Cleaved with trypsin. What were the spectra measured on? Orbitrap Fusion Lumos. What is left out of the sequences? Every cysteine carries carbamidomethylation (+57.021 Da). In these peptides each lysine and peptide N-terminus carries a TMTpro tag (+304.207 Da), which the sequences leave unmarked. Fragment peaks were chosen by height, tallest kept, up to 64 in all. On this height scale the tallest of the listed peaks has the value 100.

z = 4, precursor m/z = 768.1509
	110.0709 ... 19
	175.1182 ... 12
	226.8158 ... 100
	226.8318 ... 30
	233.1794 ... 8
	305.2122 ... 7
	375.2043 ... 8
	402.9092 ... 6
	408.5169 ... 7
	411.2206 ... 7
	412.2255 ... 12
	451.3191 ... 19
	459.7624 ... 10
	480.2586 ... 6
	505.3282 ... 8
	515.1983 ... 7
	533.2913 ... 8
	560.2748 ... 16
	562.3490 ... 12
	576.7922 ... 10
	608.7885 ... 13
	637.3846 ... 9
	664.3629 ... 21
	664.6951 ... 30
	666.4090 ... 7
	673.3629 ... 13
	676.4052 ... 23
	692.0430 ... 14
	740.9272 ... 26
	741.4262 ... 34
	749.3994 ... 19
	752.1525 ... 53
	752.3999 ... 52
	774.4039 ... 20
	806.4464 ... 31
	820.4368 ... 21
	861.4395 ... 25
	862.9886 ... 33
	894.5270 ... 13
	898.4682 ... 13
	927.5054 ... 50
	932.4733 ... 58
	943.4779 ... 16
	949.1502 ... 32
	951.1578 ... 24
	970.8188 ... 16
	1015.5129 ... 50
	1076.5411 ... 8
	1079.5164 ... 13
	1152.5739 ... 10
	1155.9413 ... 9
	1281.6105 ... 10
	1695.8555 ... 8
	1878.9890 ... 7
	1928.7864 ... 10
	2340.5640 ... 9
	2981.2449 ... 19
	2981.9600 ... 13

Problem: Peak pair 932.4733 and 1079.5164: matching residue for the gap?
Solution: The gap amounts to 147.0431; the matching residue is methionine (M) with oxidation at residue mass 147.0354.

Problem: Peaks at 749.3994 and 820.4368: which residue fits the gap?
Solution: Gap 71.0374: alanine (A), residue mass 71.0371.

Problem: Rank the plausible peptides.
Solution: TVEDAVKEMLEHM(ox)ASTLAQGER [99%]

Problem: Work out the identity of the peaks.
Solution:
H immonium 110.0709
y1 175.1182
whole tag 305.2122
b2 505.3282
y5 560.2748
y11-64^2 576.7922
y11^2 608.7885
b12^3 664.3629
b12^3 M+1 664.6951
y6 673.3629
b7^2 676.4052
b8^2 740.9272
b8^2 M+1 741.4262
b4 749.3994
p-64^4 752.1525
p-64^4 M+1 752.3999
y7 774.4039
b9^2 806.4464
b5 820.4368
y8 861.4395
b10^2 862.9886
b11^2 927.5054
y9 932.4733
y10-64 1015.5129
y10 1079.5164
y18-17^2 1152.5739
y12-64 1281.6105

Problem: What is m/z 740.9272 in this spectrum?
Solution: The ion b8^2 accounts for m/z 740.9272: the first 8 residues (TVEDAVKE), charge 2+.

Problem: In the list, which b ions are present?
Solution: b2, b4, b5, b7, b8, b9, b10, b11 and b12.

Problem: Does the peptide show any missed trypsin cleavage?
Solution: The number of missed sites is 1: after K7.

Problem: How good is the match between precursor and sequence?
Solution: Theory gives m/z 768.1515; the error is then -0.7 ppm.